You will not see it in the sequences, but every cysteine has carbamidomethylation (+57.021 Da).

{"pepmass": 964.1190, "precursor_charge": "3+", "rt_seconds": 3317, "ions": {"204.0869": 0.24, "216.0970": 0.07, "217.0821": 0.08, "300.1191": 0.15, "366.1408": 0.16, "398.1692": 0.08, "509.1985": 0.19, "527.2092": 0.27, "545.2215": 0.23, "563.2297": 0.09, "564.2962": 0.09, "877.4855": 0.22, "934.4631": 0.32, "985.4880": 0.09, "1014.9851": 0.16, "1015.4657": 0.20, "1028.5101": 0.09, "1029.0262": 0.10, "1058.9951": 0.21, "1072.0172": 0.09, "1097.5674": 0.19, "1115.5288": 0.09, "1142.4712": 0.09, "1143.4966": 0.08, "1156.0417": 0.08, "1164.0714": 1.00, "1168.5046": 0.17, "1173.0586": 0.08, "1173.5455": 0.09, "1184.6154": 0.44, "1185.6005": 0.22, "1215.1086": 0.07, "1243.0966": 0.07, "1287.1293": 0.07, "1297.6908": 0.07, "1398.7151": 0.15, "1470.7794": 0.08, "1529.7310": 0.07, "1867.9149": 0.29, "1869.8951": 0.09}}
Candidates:
1) TSESGTPSSSTPQEN(deam)TISGYSLLTCKR at M+1 70%
2) TSESGTPSSSTPQ(deam)ENTISGYSLLTCKR at M+1 20%
Organism: Homo sapiens; Observed mass: 2889.335 Da (M+1 peak)
Interpreted peaks (first sequence): 217.0821 int(SE), 300.1191 b3-H2O, 545.2215 b6-H2O, 563.2297 b6, 564.2962 y4, 877.4855 y7, 934.4631 y16²⁺, 1028.5101 y18²⁺, 1072.0172 y19²⁺, 1097.5674 y9, 1115.5288 y20²⁺, 1164.0714 y21²⁺, 1184.6154 y10, 1243.0966 y23²⁺, 1297.6908 y11, 1398.7151 y12, 1867.9149 y16

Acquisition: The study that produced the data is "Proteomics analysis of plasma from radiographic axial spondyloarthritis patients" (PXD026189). The analysed material came from Homo sapiens. Plasma depleted of six abundant proteins (Hu6 affinity cartridge), short SDS-PAGE migration, single band excised, trypsin digestion, label-free LC-MS/MS on Q Exactive HF. Recorded for this sample: material: depleted plasma; treatment: adalimumab; clinical group: axial spondyloarthritis, responder. Proteins were cut into peptides with trypsin. Which instrument? Q Exactive HF.